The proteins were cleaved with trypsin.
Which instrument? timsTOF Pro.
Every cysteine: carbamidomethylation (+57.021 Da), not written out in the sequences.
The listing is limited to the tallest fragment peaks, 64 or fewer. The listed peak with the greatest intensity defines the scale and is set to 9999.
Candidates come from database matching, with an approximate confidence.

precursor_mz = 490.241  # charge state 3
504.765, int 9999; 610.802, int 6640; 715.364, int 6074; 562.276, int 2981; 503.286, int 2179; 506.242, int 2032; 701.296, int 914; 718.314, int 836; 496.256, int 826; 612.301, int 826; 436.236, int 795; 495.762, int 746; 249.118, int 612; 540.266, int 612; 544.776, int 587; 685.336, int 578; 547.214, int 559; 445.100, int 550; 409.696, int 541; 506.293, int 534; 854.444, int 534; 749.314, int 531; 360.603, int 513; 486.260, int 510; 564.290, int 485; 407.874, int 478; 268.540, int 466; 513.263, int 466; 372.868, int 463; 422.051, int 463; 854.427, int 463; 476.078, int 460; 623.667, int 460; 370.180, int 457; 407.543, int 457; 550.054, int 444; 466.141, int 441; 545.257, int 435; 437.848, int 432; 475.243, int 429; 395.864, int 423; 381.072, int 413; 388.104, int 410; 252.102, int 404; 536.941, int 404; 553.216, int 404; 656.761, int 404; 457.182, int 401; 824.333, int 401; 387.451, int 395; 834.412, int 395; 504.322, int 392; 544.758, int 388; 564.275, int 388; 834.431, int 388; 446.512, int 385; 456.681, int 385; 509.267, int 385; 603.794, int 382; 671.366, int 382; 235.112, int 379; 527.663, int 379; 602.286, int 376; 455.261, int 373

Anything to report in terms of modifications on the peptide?
The answer is no.

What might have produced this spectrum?
1. TFPDHRPDQISR	0.99

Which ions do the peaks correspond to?
249.118 = b2; 436.236 = y7²⁺; 486.260 = y4-NH3; 495.762 = y8-H2O²⁺; 496.256 = y8-NH3²⁺; 503.286 = y4; 504.765 = y8²⁺; 506.242 = PDHR internal; 562.276 = y9²⁺; 602.286 = y10-NH3²⁺; 610.802 = y10²⁺; 715.364 = y6; 718.314 = PDHRPD internal; 854.444 = y7-NH3

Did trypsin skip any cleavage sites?
None.

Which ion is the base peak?
You are looking at y8²⁺ at m/z 504.765, which corresponds to the last 8 residues (HRPDQISR), charge 2+.